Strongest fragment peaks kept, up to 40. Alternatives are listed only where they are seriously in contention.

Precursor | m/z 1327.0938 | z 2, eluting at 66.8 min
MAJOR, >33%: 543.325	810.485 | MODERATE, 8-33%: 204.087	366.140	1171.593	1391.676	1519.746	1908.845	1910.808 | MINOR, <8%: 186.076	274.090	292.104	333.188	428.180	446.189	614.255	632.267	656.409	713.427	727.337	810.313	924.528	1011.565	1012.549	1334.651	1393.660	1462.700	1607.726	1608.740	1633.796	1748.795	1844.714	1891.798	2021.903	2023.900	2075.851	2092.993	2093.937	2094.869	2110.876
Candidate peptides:
#1 WSGQ(deam)TAIC(cam)DNGAGYC(cam)SNPGIPIGTR [75%]
#2 something unlisted [25%]
Neutral mass: 2652.173 Da
Peaks accounted for: 543.325 y5; 810.485 y8; 1908.845 y18; 1391.676 y13; 1519.746 y15; 1171.593 y11; 333.188 y3; 1011.565 y10; 1633.796 y16; 2092.993 y20; 1748.795 y17; 2021.903 y19; 1462.700 y14; 1334.651 y12; 924.528 y9; 632.267 b6; 656.409 y6; 614.255 b6-H2O; 2110.876 b20; 1891.798 y18-NH3; 713.427 y7; 727.337 b7-H2O

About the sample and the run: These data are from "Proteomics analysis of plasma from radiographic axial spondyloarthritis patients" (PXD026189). Sample species: Homo sapiens. Sample conditions: material: depleted plasma; treatment: adalimumab; clinical group: axial spondyloarthritis, non-responder. Proteolytic enzyme: trypsin. MS instrument: Q Exactive HF.